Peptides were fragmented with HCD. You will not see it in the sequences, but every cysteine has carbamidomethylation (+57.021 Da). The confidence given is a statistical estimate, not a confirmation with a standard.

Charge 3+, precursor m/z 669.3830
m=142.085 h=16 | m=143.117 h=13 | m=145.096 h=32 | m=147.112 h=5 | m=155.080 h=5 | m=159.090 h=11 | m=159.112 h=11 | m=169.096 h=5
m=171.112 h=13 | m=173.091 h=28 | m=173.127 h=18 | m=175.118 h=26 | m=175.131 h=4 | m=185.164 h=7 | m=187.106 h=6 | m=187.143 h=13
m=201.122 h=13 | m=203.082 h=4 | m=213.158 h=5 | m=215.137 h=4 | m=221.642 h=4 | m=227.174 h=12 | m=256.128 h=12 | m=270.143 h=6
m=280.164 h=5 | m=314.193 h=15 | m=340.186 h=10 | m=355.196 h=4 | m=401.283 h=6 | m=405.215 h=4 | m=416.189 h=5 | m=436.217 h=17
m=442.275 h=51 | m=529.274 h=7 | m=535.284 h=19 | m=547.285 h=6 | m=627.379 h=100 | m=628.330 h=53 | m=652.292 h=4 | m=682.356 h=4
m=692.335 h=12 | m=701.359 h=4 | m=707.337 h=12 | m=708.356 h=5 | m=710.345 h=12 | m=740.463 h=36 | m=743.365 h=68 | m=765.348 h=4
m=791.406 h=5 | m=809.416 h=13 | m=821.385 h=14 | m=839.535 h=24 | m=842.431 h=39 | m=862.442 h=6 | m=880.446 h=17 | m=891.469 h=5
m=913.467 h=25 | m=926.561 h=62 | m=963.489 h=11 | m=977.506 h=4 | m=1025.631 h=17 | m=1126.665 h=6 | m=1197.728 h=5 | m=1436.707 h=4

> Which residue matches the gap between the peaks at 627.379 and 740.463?
The gap equals 113.084 and corresponds to leucine or isoleucine (L/I), which has a residue mass of 113.084.

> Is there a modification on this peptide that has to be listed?
No, nothing to report.

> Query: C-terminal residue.
R, arginine.

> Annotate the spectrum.
175.118 [y1 +R]; 401.283 [y3 +LL]; 627.379 [y5 +PE]; 314.193 [y5++]; 740.463 [y6 +L]; 839.535 [y7 +V]; 926.561 [y8 +S]; 1025.631 [y9 +V]; 1126.665 [y10 +T]; 173.091 [b2 +TA]; 547.285 [b6]; 710.345 [b7 +Y]; 809.416 [b8 +V]; 880.446 [b9 +A]; 155.080 [b2-H2O]; 416.189 [b5-H2O]; 529.274 [b6-H2O]; 692.335 [b7-H2O]; 791.406 [b8-H2O]; 862.442 [b9-H2O]; 963.489 [b10-H2O]; 145.096 [a2]; 682.356 [a7]; 143.117 [int(VA-CO)]; 159.112 [int(VS-CO)]; 169.096 [int(VS-H2O)]; 171.112 [int(VA)]; 173.127 [int(TV-CO)]; 185.164 [int(VL-CO)]; 187.106 [int(VS)]; 201.122 [int(TV)]; 213.158 [int(VL)]; 227.174 [int(LL)]; 340.186 [int(LPE)]

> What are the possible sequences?
TAGGFIYVATVSVLPELLR
Match confidence: 99%